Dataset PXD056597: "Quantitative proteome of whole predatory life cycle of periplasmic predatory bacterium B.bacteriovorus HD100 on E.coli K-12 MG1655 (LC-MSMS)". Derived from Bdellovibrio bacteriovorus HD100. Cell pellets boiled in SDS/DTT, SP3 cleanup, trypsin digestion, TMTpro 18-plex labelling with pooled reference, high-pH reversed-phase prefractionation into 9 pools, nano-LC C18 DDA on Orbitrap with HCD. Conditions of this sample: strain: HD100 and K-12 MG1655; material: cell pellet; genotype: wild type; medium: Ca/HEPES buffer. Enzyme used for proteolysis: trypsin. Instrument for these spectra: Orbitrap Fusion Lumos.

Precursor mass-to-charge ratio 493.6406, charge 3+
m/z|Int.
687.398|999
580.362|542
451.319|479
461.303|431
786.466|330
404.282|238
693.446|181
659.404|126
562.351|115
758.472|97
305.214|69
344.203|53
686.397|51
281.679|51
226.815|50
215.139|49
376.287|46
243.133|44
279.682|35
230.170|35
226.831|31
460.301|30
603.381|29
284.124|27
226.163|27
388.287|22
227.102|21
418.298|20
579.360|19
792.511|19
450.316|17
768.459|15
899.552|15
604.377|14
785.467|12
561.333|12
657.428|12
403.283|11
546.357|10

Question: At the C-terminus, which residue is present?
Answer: It is lysine (K).

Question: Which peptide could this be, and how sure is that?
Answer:
- (tmtpro)-VGPEVLEK(tmtpro)	99%

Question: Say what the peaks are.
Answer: 215.14 -> LE-CO internal, 226.16 -> y1 2+, 227.10 -> PE internal, 243.13 -> LE internal, 281.68 -> y2-H2O 2+, 284.12 -> GPE internal, 305.21 -> cleaved tag, 376.29 -> a1, 404.28 -> b1, 451.32 -> y1, 461.30 -> b2, 562.35 -> y2-H2O, 580.36 -> y2, 659.40 -> a4, 687.40 -> b4, 693.45 -> y3, 758.47 -> a5, 768.46 -> b5-H2O, 786.47 -> b5, 792.51 -> y4, 899.55 -> b6

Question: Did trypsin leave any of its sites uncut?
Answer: It has none.

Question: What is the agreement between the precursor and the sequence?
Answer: Compared with the calculated m/z (493.6407), the error amounts to -0.1 ppm.